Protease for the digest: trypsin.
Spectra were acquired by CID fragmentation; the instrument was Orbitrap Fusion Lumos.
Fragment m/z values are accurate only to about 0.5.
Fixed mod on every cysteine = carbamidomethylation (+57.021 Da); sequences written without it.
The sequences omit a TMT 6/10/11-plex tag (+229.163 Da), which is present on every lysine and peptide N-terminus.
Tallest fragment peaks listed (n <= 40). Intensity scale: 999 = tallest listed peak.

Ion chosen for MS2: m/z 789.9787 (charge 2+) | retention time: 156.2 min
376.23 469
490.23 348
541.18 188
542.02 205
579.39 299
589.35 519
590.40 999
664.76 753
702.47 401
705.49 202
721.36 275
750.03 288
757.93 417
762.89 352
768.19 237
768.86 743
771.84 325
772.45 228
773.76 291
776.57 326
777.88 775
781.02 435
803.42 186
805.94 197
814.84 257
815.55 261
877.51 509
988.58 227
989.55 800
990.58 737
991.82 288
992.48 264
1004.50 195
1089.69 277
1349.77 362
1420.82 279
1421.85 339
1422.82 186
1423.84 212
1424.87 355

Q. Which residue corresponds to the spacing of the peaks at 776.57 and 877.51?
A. Observed 100.94, residue mass 101.05, matched to threonine (T).

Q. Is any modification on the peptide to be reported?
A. The answer is no.

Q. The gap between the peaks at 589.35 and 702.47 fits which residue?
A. Taking the difference yields 113.12, in agreement with leucine or isoleucine (L/I), residue mass 113.08.

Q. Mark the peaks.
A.
590.40 → y3
989.55 → b7
990.58 → y7
589.35 → b3
877.51 → y6
376.23 → y1
781.02 → p-H2O++
702.47 → b4
490.23 → b2
776.57 → y5
1089.69 → y8
705.49 → y4
803.42 → b5

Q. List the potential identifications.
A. PYVLTADTLK
Probability correct: 0.99

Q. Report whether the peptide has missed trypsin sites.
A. Missed sites: 0.

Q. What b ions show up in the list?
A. b2, b3, b4, b5 and b7.

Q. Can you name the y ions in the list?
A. y1, y3, y4, y5, y6, y7 and y8.